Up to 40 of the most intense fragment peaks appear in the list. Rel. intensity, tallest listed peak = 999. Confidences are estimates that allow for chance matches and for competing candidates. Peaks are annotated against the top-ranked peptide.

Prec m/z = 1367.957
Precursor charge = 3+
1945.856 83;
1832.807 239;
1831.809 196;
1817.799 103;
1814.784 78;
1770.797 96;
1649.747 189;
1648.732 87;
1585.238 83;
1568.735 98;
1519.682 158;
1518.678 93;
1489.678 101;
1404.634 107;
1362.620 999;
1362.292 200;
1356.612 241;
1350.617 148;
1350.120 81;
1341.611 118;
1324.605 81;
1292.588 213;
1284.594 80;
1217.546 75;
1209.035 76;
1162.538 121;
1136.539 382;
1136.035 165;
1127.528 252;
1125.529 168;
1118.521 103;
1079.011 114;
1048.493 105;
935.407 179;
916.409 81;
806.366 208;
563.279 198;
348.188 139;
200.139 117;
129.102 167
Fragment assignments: none
Possible peptides: unassigned
Precursor neutral mass: 4100.849 Da

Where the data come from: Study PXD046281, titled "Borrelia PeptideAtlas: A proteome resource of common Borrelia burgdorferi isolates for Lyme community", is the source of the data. This one is from Borreliella burgdorferi. Sample details: run type: fraction series; strain: B31-5A4; extract: total proteome, high pH reversed-phase fractionation; fraction: fraction 8.